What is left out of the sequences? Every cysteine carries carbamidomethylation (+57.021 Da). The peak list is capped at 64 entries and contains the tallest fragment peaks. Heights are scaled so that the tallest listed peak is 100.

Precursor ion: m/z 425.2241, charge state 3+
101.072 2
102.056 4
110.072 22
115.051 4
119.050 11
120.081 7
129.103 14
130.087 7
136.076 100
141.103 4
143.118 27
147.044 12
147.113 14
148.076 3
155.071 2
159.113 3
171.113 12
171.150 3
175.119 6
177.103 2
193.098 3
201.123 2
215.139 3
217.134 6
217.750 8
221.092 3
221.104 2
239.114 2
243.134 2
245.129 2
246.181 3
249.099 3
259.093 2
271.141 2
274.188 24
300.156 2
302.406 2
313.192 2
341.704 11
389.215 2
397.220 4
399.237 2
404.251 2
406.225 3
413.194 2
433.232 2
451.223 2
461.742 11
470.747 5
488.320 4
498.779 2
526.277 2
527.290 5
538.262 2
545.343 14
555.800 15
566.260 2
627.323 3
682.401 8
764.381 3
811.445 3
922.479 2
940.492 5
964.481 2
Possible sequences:
  YGIEEHGK[+114.0429]VK, secure
PTMs: a diglycine remnant of ubiquitin on K8
Explained intensity: 69%
Bond coverage: 9 of 9
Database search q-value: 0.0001
Taxon: Homo sapiens
Precursor neutral mass: 1272.650 Da
Residues whose order the peaks leave open: none
Fragment matches:
101.072 2 ?
102.056 4 E immonium
110.072 22 H immonium
115.051 4 ?
119.050 11 ?
120.081 7 ?
129.103 14 y1-H2O
130.087 7 y1-NH3
136.076 100 Y immonium
141.103 4 ?
143.118 27 internal GI-CO
147.044 12 ?
147.113 14 y1
148.076 3 ?
155.071 2 ?
159.113 3 ?
171.113 12 internal GI
171.150 3 ?
175.119 6 ?
177.103 2 ?
193.098 3 a2
201.123 2 ?
215.139 3 internal IE-CO
217.134 6 ?
217.750 8 ?
221.092 3 b2
221.104 2 ?
239.114 2 ?
243.134 2 internal IE
245.129 2 ?
246.181 3 y2
249.099 3 ?
259.093 2 internal EE
271.141 2 ?
274.188 24 ?
300.156 2 internal GIE
302.406 2 ?
313.192 2 ?
341.704 11 y5++
389.215 2 ?
397.220 4 y6-H2O++
399.237 2 internal GK[+114.0429]V
404.251 2 ?
406.225 3 y6++
413.194 2 ?
433.232 2 ?
451.223 2 ?
461.742 11 y7-H2O++
470.747 5 y7++
488.320 4 y3
498.779 2 ?
526.277 2 ?
527.290 5 y8++
538.262 2 ?
545.343 14 y4
555.800 15 y9++
566.260 2 ?
627.323 3 ?
682.401 8 y5
764.381 3 ?
811.445 3 y6
922.479 2 y7-H2O
940.492 5 y7
964.481 2 ?

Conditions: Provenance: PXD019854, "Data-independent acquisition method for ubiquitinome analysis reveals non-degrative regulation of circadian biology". Material from Homo sapiens was analysed. Conditions of this sample: strain: U2OS; material: cells; treatment: MG132 (proteasome inhibitor); dose: 10 µM; time: 4 h; medium: DMEM with 10% fetal bovine serum; extract: diGly (K-ε-GG) antibody enrichment; fraction: pool P2. Cleaved with trypsin. Fragmentation: HCD; instrument: Q Exactive.